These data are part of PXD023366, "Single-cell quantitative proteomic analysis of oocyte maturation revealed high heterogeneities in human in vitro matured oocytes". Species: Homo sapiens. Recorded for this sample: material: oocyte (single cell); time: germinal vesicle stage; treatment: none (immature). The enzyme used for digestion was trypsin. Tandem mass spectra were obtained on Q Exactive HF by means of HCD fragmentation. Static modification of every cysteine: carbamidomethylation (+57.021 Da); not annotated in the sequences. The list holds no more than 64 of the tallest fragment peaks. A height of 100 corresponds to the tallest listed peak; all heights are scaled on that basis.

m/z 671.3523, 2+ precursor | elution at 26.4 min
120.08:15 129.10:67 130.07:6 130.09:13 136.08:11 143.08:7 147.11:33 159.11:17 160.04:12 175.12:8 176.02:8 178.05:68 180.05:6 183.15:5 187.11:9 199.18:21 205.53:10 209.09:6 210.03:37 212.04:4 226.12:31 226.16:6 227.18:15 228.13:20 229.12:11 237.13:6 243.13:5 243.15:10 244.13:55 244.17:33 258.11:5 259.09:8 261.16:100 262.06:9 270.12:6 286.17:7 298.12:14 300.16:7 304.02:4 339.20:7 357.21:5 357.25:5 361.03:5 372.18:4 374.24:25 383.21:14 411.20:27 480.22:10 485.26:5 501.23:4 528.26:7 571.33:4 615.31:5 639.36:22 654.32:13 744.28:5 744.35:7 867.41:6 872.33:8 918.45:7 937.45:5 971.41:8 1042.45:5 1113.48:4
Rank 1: LLEEIEEKNPQ
Match confidence: 75%
Could also be: nothing close
Neutral mass: 1340.690 Da
What each peak is: a2 = 199.18 | y2-H2O = 226.12 | b2 = 227.18 | y2 = 244.13 | b4 = 485.26 | y5 = 615.31 | y6 = 744.35